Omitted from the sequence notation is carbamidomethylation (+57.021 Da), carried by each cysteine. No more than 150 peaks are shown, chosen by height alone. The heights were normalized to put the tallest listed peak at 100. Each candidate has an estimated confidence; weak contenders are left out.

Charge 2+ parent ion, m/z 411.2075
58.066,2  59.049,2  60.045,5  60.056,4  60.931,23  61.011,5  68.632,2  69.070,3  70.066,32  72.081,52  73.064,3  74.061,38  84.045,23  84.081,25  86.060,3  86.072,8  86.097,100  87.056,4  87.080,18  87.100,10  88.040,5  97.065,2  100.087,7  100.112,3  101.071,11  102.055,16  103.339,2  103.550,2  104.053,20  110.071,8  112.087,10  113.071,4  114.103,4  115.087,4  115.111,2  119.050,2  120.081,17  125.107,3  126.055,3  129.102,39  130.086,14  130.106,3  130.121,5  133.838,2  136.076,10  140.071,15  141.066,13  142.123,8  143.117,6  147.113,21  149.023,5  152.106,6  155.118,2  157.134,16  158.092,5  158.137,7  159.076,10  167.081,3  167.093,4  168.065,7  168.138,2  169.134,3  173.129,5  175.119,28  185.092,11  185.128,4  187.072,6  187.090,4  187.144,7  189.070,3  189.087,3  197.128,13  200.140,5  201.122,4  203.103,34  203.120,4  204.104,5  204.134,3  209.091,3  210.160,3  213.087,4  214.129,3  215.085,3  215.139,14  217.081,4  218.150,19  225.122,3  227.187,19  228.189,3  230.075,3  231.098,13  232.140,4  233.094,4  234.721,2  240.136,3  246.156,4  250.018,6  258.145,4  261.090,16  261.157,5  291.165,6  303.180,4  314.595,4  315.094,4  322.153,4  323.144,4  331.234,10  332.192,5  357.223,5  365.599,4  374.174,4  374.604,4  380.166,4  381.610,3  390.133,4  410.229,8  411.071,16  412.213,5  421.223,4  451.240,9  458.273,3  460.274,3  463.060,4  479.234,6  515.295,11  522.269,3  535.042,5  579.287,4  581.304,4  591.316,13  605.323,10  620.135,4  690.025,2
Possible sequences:
1. TEMEIAK [confident]
Formula: C34H60N8O13S | Calculated mass: 820.4001 Da | Share of listed intensity explained: 37% | Backbone bonds with an ion: 5 of 6 | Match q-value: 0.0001 | Source protein: Leiomodin-1 (Lmod1, A0A0G2K0D3) | Residues: 428-434 | Precursor neutral mass: 820.400 Da | Residues the ladder does not order: T1-E2
What each peak is: 74.061 (a1), 84.045 (immonium E-H2O), 84.081 (immonium K-NH3), 86.097 (immonium L/I), 87.100 (immonium L/I iso1), 102.055 (immonium E), 104.053 (immonium M), 129.102 (y1-H2O), 130.086 (y1-NH3), 130.106 (y1-H2O iso1), 147.113 (y1), 200.140 (y2-H2O), 201.122 (y2-NH3), 203.103 (a2), 204.104 (a2 iso1), 213.087 (b2-H2O), 218.150 (y2), 231.098 (b2), 331.234 (y3), 374.174 (MEI internal), 390.133 (EME internal), 460.274 (y4), 591.316 (y5)

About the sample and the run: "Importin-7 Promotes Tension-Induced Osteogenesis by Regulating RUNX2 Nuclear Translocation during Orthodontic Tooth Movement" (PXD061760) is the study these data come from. Sample from Rattus norvegicus. Conditions of this sample: material: bone marrow mesenchymal stem cells (lysate); pull-down: anti-IPO7 antibody; extract: immunoprecipitate. Enzymatic digestion was performed using trypsin. Spectrometer: Q Exactive. Fragment m/z values are singly charged equivalents where a charge could be assigned, and as recorded otherwise.